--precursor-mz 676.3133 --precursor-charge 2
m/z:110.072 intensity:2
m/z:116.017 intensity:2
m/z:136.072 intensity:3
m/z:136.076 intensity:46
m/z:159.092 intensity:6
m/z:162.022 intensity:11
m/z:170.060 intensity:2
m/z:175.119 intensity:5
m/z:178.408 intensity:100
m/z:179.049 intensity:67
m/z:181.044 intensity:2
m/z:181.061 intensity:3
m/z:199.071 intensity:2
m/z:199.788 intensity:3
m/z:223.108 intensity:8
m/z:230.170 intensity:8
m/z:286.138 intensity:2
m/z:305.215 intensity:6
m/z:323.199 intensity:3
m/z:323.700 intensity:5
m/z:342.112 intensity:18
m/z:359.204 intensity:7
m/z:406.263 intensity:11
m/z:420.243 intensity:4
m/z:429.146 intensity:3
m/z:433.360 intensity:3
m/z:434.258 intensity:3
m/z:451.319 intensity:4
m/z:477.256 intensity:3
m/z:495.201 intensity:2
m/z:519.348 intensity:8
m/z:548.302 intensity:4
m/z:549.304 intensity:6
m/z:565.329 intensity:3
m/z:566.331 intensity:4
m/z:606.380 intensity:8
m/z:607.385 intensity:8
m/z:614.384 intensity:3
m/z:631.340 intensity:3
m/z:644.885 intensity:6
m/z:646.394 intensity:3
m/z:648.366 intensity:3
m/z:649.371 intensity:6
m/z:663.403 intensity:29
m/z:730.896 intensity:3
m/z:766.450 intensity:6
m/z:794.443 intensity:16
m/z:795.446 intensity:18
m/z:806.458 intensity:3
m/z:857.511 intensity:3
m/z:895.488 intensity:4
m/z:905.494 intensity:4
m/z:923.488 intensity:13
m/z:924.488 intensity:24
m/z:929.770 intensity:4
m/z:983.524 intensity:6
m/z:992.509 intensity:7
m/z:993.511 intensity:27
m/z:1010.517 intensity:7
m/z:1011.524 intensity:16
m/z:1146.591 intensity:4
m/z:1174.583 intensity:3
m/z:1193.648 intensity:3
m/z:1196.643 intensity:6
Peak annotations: 136.076 imm Y; 179.049 y1; 305.215 whole tag; 342.112 y2; 406.263 b1; 429.146 y3; 519.348 b2; 606.380 b3; 663.403 b4; 766.450 a5; 794.443 b5; 895.488 a6; 923.488 b6; 992.509 b7-H2O; 1010.517 b7
Sequence: (+304.21)-TLSGMESYC(+57.02) - 99%
Modifications: a TMTpro tag on the N-terminus and carbamidomethylation on C9 | Chemical formula: C50[13C]7H91N11[15N]2O20S2 | Monoisotopic mass: 1350.6120 Da | Mass error: +0.0 ppm | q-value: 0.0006 | Neutral mass: 1350.612 Da | Residues whose order the peaks leave open: none

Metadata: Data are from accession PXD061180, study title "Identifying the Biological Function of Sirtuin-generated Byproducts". The sample comes from Homo sapiens. Sample conditions: strain: HCT116; material: cell lysate; extract: soluble fraction after 48-58 °C heat gradient; multiplexed treatments: water control, O-acetyl-ADP-ribose, ADP-ribose, nicotinamide, NAD, AMP (1 mM each). Digestion of the proteins employed trypsin. Instrument used: Orbitrap Fusion Lumos. Fragmentation used: HCD.